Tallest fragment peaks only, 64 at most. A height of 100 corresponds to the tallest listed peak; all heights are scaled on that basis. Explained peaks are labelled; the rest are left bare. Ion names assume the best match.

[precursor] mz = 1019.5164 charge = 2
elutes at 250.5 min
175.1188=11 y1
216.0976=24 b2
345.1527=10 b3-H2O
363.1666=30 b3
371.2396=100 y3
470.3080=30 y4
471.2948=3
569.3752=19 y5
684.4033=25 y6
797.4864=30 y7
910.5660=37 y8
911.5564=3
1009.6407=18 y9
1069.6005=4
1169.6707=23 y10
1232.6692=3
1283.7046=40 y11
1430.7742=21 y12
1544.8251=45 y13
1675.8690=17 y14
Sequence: NTFMNFNC[Carbamidomethyl]VILDVVPVR
Probability correct: 99%
Formula: C91H144N24O25S2; Monoisotopic mass: 2037.0176 Da; Share of listed intensity explained: 97%; Bond coverage: 14 of 16; Residues the ladder does not order: N1-T2, P15-V16

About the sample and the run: The sample material stems from Pseudomonas putida KT2440. Experimental condition: strain: PaW85 (KT2440 isogenic); material: whole cells; genotype: truA deletion; medium: M9 glucose + casamino acids; time: mid-log phase. Enzyme used for proteolysis: trypsin. MS/MS acquired on LTQ Orbitrap XL.